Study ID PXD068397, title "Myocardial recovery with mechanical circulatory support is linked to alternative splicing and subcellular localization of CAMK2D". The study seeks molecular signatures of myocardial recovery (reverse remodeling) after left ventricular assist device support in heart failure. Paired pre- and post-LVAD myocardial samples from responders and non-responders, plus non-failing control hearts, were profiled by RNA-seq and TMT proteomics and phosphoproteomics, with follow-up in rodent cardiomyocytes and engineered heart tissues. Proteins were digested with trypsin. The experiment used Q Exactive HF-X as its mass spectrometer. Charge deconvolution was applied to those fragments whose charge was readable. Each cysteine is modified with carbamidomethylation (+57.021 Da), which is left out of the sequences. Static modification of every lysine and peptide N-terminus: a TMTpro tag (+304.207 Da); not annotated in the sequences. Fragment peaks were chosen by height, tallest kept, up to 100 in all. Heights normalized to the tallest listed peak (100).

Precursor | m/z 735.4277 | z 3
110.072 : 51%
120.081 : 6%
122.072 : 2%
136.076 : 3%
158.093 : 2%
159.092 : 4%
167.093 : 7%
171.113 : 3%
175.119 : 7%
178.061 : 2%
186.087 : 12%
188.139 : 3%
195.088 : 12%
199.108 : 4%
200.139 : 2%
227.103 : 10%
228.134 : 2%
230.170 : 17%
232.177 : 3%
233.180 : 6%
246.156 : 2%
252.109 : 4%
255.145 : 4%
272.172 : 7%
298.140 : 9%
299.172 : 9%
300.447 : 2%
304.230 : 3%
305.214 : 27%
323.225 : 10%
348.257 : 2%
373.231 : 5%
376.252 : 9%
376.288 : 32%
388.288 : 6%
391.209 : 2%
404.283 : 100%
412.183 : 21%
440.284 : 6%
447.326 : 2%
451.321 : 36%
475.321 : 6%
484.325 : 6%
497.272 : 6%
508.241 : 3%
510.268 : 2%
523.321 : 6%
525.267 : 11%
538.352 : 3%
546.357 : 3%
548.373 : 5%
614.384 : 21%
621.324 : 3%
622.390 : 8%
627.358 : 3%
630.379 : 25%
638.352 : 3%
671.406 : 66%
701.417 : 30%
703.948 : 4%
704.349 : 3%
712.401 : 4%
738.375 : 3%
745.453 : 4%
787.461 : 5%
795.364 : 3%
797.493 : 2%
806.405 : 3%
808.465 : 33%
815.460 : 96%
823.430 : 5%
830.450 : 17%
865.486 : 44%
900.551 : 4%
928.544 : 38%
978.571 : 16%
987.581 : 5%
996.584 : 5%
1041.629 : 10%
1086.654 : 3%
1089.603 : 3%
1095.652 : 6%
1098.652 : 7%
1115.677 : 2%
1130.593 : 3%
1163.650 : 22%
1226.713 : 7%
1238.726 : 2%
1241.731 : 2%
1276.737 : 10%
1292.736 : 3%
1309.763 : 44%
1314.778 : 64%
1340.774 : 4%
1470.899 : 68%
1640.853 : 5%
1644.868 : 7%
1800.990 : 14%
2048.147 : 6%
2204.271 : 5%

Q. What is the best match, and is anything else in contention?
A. VPEANILGQIGHGYK
Conf.: near certain, 99%

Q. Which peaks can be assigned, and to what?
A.
- 404.28: b1
- 815.46: b5
- 671.41: y3
- 110.07: immonium H
- 865.49: y5
- 928.54: b6
- 451.32: y1
- 808.47: y4
- 376.29: a1
- 701.42: b4
- 305.21: cleaved tag
- 630.38: b3
- 1163.65: y8
- 412.18: internal PEAN
- 614.38: y2
- 978.57: y6
- 1800.99: y14
- 195.09: internal GH
- 186.09: internal AN
- 525.27: internal PEANI
- 1276.74: y9
- 1041.63: b7
- 227.10: internal PE
- 298.14: internal PEA
- 299.17: internal ANI
- 167.09: internal GH-CO
- 1098.65: b8
- 1226.71: b9
- 2204.27: p
- 787.46: a5
- 900.55: a6
- 252.11: internal GHG
- 199.11: internal PE-CO
- 1089.60: y7-NH3
- 136.08: immonium Y
- 638.35: internal PEANIL
- 171.11: internal LG
- 158.09: internal AN-CO
- 200.14: internal NI-CO
- 228.13: internal NI

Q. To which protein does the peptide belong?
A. Short/branched chain specific acyl-CoA dehydrogenase, mitochondrial (ACADSB, P45954), residues 270 to 284.

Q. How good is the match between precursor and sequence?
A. The calculated value is m/z 735.4276, and the resulting error is +0.1 ppm.